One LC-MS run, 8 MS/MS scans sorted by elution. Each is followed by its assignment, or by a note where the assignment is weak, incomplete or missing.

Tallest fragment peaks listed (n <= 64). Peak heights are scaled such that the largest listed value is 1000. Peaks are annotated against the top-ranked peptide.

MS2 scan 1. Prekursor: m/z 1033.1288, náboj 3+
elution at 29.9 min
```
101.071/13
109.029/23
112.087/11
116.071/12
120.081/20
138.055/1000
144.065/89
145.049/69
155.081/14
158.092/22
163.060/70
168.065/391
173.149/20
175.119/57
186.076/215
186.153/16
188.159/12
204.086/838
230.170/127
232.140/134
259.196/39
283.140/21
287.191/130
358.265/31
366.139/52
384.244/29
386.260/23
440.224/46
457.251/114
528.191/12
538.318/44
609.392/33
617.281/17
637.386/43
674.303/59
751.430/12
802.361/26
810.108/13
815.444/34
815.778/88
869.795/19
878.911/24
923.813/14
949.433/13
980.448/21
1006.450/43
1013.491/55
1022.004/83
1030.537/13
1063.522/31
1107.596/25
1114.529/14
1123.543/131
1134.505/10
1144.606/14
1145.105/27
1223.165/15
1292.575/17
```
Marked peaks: {"138.055": "HexNAc fragment oxonium", "204.086": "HexNAc oxonium", "168.065": "HexNAc-2H2O oxonium", "186.076": "HexNAc-H2O oxonium", "1123.543": "Y1++", "287.191": "b1", "230.170": "whole tag", "457.251": "y4", "144.065": "HexNAc fragment oxonium", "1022.004": "Y0++", "674.303": "y6", "175.119": "y1", "366.139": "HexHexNAc oxonium", "440.224": "y4-NH3", "538.318": "b4", "637.386": "b5", "1006.450": "y9", "259.196": "a1", "609.392": "a5", "384.244": "b2", "802.361": "y7", "878.911": "y17++", "158.092": "y1-NH3", "283.140": "PGQ internal", "120.081": "F immonium", "617.281": "y5", "1292.575": "y12", "155.081": "PG internal", "101.071": "Q immonium", "949.433": "y8", "528.191": "Hex2HexNAc oxonium", "751.430": "b6", "112.087": "R-NH3 immonium", "1134.505": "y10"}
What it could be: {"(+229.16)-GPPGVN(+1054.37)GTQGFQGC(+57.02)PGQR": "90%"}
Modifications: a TMT 6/10/11-plex tag on the N-terminus, an N-glycan of composition HexNAc2Hex4 on N6 and carbamidomethylation on C14; Elemental formula: C123[13C]4H202N29[15N]O57S; Calculated mass: 3096.3655 Da; Bond coverage: 13 of 17; From protein: Collagen alpha-3(VI) chain (COL6A3, P12111); Observed mass: 3096.365 Da; Residues the ladder does not order: P3-G4, G7-T8, P15-Q17

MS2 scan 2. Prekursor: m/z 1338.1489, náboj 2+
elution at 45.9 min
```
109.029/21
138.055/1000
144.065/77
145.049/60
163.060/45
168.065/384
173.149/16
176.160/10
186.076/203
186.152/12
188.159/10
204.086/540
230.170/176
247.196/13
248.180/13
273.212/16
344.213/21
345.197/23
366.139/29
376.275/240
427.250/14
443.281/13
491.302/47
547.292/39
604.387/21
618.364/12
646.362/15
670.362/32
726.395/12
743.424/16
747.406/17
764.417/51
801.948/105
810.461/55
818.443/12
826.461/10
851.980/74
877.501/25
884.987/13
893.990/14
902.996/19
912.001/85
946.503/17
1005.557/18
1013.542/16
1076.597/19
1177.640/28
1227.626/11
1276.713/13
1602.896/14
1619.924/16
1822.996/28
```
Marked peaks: {"138.055": "HexNAc fragment oxonium", "204.086": "HexNAc oxonium", "168.065": "HexNAc-2H2O oxonium", "376.275": "y1", "186.076": "HexNAc-H2O oxonium", "230.170": "whole tag", "912.001": "Y1++", "144.065": "HexNAc fragment oxonium", "810.461": "Y0++", "764.417": "y4", "491.302": "y2", "366.139": "HexHexNAc oxonium", "1822.996": "Y1", "1177.640": "y8", "877.501": "y5", "604.387": "y3", "344.213": "b1", "1076.597": "y7", "1005.557": "y6", "1013.542": "Y2++", "1619.924": "Y0", "743.424": "b5", "1276.713": "y9", "443.281": "b2", "726.395": "b5-NH3", "1227.626": "b9-NH3"}
What it could be: {"(+229.16)-N(+1054.37)VTAQIC(+57.02)IDK(+229.16) isolated at M+1": "90%"}
Modifications: a TMT 6/10/11-plex tag on the N-terminus, an N-glycan of composition HexNAc2Hex4 on N1, carbamidomethylation on C7 and a TMT 6/10/11-plex tag on K10; Elemental formula: C104[13C]8H190N18[15N]2O51S; Calculated mass: 2673.2819 Da; Bond coverage: 9 of 9; From protein: Collagen alpha-1(VI) chain (COL6A1, P12109); Observed mass: 2674.283 Da (M+1 peak); Residues the ladder does not order: none

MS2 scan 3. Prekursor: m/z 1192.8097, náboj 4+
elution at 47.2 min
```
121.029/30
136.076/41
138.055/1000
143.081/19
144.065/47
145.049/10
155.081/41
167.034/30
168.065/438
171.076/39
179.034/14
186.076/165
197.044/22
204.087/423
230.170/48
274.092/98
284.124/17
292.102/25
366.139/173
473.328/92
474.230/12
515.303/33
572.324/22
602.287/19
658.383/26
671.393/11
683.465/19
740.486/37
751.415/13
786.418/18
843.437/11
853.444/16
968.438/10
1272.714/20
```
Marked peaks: no ion series assigned
What it could be: no confident match
Observed mass: 4767.210 Da

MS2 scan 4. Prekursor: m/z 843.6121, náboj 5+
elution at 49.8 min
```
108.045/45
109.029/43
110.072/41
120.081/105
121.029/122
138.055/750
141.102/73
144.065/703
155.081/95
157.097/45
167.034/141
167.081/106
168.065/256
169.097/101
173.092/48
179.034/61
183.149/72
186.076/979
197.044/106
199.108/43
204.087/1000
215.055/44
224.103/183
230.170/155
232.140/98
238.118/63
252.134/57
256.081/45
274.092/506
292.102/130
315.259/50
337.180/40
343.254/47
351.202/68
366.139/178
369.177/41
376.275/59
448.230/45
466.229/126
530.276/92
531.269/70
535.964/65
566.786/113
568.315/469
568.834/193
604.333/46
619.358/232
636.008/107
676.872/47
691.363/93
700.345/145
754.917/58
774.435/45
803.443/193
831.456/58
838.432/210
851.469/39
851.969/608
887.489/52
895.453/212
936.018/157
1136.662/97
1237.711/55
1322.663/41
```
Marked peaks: no ion series assigned
What it could be: unassigned
Observed mass: 4213.024 Da

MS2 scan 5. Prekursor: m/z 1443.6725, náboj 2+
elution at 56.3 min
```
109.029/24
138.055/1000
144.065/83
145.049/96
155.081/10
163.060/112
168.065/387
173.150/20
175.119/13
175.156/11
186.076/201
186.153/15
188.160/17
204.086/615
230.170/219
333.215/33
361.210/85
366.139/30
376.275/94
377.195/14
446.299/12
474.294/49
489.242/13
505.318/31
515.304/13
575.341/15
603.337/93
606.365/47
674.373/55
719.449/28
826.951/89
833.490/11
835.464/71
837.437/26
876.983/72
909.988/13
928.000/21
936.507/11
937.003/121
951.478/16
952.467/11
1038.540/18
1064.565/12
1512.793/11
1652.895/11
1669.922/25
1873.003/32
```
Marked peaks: {"138.055": "HexNAc fragment oxonium", "204.086": "HexNAc oxonium", "168.065": "HexNAc-2H2O oxonium", "230.170": "whole tag", "186.076": "HexNAc-H2O oxonium", "937.003": "Y1++", "376.275": "y1", "603.337": "b3", "361.210": "b1", "144.065": "HexNAc fragment oxonium", "835.464": "Y0++", "674.373": "b4", "474.294": "b2", "606.365": "y3", "333.215": "a1", "1873.003": "Y1", "505.318": "y2", "366.139": "HexHexNAc oxonium", "719.449": "y4", "837.437": "b5", "1669.922": "Y0", "1038.540": "Y2++", "951.478": "b6", "575.341": "a3", "446.299": "a2", "1064.565": "b7", "833.490": "y5"}
What it could be: {"(+229.16)-MLEAYN(+1216.42)LTEK(+229.16)": "90%"}
Modifications: a TMT 6/10/11-plex tag on the N-terminus, an N-glycan of composition HexNAc2Hex5 on N6 and a TMT 6/10/11-plex tag on K10; Elemental formula: C115[13C]8H202N16[15N]2O57S; Calculated mass: 2885.3391 Da; Bond coverage: 9 of 9; From protein: Collagen alpha-1(XII) chain (COL12A1, Q99715); Observed mass: 2885.330 Da; Residues the ladder does not order: none

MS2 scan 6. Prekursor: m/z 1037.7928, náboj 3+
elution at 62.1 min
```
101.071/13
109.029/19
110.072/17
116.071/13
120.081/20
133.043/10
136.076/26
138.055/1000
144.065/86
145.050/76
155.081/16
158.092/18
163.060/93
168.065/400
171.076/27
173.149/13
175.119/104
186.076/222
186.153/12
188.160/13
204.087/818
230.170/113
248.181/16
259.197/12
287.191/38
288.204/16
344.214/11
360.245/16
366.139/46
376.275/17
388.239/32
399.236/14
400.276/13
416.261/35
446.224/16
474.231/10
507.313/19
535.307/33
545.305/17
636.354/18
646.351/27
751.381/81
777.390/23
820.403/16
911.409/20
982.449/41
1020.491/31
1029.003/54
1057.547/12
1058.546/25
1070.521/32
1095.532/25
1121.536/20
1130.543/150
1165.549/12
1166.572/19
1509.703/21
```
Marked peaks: {"138.055": "HexNAc fragment oxonium", "204.087": "HexNAc oxonium", "168.065": "HexNAc-2H2O oxonium", "186.076": "HexNAc-H2O oxonium", "1130.543": "Y1++", "230.170": "whole tag", "175.119": "y1", "144.065": "HexNAc fragment oxonium", "751.381": "b5", "1029.003": "Y0++", "366.139": "HexHexNAc oxonium", "982.449": "b7", "287.191": "b1", "416.261": "y3", "535.307": "b3", "388.239": "b2", "646.351": "y5", "1095.532": "b8", "777.390": "y6", "120.081": "F immonium", "911.409": "b6", "507.313": "a3", "1166.572": "b9", "636.354": "b4", "158.092": "y1-NH3", "545.305": "y4", "360.245": "a2", "446.224": "y7++", "288.204": "y2", "399.236": "y3-NH3", "101.071": "Q immonium", "259.197": "a1", "1057.547": "y9-H2O", "133.043": "C(cam) immonium"}
What it could be: {"(+229.16)-GTFTDC(+57.02)ALAN(+1054.37)MTEQIR": "90%"}
Modifications: a TMT 6/10/11-plex tag on the N-terminus, carbamidomethylation on C6 and an N-glycan of composition HexNAc2Hex4 on N10; Elemental formula: C123[13C]4H208N25[15N]O59S2; Calculated mass: 3110.3621 Da; Bond coverage: 15 of 15; From protein: Collagen alpha-2(VI) chain (COL6A2, P12110); Observed mass: 3110.357 Da; Residues the ladder does not order: none

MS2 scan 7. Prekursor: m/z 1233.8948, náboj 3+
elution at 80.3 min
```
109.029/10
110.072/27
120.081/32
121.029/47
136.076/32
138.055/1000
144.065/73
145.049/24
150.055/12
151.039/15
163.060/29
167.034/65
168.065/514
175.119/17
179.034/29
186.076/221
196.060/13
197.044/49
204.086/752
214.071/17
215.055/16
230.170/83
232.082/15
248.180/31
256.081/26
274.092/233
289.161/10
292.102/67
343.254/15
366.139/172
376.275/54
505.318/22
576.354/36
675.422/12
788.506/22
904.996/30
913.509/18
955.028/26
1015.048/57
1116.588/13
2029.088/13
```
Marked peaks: {"138.055": "HexNAc fragment oxonium", "204.086": "HexNAc oxonium", "168.065": "HexNAc-2H2O oxonium", "274.092": "NeuAc-H2O oxonium", "186.076": "HexNAc-H2O oxonium", "366.139": "HexHexNAc oxonium", "230.170": "whole tag", "144.065": "HexNAc fragment oxonium", "292.102": "NeuAc oxonium", "1015.048": "Y1++", "376.275": "y1", "576.354": "y3", "120.081": "F immonium", "788.506": "y5", "505.318": "y2", "913.509": "Y0++", "2029.088": "Y1", "1116.588": "Y2++", "675.422": "y4"}
What it could be: {"(+229.16)-N(+1872.65)MTLFSDLVAEK(+229.16) isolated at M+1": "90%"}
Modifications: a TMT 6/10/11-plex tag on the N-terminus, an N-glycan of composition HexNAc3Hex6NeuAc1 on N1 and a TMT 6/10/11-plex tag on K12; Elemental formula: C147[13C]8H254N20[15N]2O77S; Calculated mass: 3697.6566 Da; Bond coverage: 5 of 11; From protein: Collagen alpha-2(VI) chain (COL6A2, P12110); Observed mass: 3698.663 Da (M+1 peak); Residues the ladder does not order: N1-D7

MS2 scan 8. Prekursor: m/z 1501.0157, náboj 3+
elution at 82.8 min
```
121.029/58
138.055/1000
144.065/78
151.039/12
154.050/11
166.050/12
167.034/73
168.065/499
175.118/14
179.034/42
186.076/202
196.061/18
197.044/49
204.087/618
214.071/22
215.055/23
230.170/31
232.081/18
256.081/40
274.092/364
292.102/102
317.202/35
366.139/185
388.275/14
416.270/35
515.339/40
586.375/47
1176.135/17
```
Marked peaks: no ion series assigned
What it could be: no confident match
Observed mass: 4500.025 Da

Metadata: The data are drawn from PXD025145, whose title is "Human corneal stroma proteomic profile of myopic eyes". The analysed material came from Homo sapiens. Lenticule stroma pooled, SDT lysis, FASP trypsin digestion, TMT labelling (6 channels), high-pH reversed-phase fractionation; nano-LC C18, Q Exactive positive mode, data-dependent top-10 HCD. Experimental condition: run type: fraction series; material: corneal stroma tissue (surgical lenticule); clinical group: myopia; tmt channels: low myopia (3 pools) and high myopia (3 pools); fraction: fraction 8. The protease used was trypsin. Fragmentation: HCD; instrument: Q Exactive.